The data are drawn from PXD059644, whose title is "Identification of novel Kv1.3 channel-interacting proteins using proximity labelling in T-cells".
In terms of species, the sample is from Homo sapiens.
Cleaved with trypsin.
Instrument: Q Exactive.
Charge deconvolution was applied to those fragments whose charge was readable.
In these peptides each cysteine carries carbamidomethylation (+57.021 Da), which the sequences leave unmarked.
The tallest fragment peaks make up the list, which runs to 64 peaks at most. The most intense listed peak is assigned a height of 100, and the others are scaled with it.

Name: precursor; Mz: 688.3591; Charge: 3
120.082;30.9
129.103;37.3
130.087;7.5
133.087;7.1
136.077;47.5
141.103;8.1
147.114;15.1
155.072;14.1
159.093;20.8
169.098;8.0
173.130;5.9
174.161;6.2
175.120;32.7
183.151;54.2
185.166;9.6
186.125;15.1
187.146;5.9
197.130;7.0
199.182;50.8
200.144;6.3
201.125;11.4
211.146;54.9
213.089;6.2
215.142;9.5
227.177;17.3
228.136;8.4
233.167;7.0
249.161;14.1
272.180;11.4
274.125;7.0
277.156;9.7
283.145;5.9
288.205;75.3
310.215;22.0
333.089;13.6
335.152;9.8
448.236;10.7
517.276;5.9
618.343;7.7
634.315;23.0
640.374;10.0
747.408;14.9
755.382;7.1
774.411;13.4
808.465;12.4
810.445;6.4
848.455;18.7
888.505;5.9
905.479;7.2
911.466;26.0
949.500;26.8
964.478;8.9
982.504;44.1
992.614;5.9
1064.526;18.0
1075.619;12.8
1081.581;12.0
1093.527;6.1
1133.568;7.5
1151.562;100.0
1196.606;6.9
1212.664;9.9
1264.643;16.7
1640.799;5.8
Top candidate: PLVLCGDLNVAHEEIDLR - 99%
Modified residues: only the fixed ones | Chemical formula: C89H147N25O29S | Mass error: +1.8 ppm | Bond coverage: 9 of 17 | Protein match: DNA repair nuclease/redox regulator APEX1 (APEX1, P27695) | Observed mass: 2062.055 Da | Order not fixed by the main ion series: P1-L2, L4-D7, L8-N9, E13-D16
What each peak is:
120.082;30.9 = n/a
129.103;37.3 = n/a
130.087;7.5 = n/a
133.087;7.1 = n/a
136.077;47.5 = n/a
141.103;8.1 = n/a
147.114;15.1 = n/a
155.072;14.1 = n/a
159.093;20.8 = n/a
169.098;8.0 = n/a
173.130;5.9 = n/a
174.161;6.2 = n/a
175.120;32.7 = y1
183.151;54.2 = a2
185.166;9.6 = n/a
186.125;15.1 = n/a
187.146;5.9 = n/a
197.130;7.0 = n/a
199.182;50.8 = n/a
200.144;6.3 = n/a
201.125;11.4 = n/a
211.146;54.9 = b2
213.089;6.2 = n/a
215.142;9.5 = n/a
227.177;17.3 = n/a
228.136;8.4 = n/a
233.167;7.0 = n/a
249.161;14.1 = n/a
272.180;11.4 = n/a
274.125;7.0 = n/a
277.156;9.7 = n/a
283.145;5.9 = n/a
288.205;75.3 = y2
310.215;22.0 = b3
333.089;13.6 = internal-CGD
335.152;9.8 = n/a
448.236;10.7 = n/a
517.276;5.9 = n/a
618.343;7.7 = n/a
634.315;23.0 = n/a
640.374;10.0 = n/a
747.408;14.9 = n/a
755.382;7.1 = b7
774.411;13.4 = y6
808.465;12.4 = n/a
810.445;6.4 = n/a
848.455;18.7 = n/a
888.505;5.9 = n/a
905.479;7.2 = n/a
911.466;26.0 = y7
949.500;26.8 = n/a
964.478;8.9 = n/a
982.504;44.1 = b9
992.614;5.9 = n/a
1064.526;18.0 = n/a
1075.619;12.8 = n/a
1081.581;12.0 = b10
1093.527;6.1 = n/a
1133.568;7.5 = n/a
1151.562;100.0 = n/a
1196.606;6.9 = n/a
1212.664;9.9 = n/a
1264.643;16.7 = n/a
1640.799;5.8 = n/a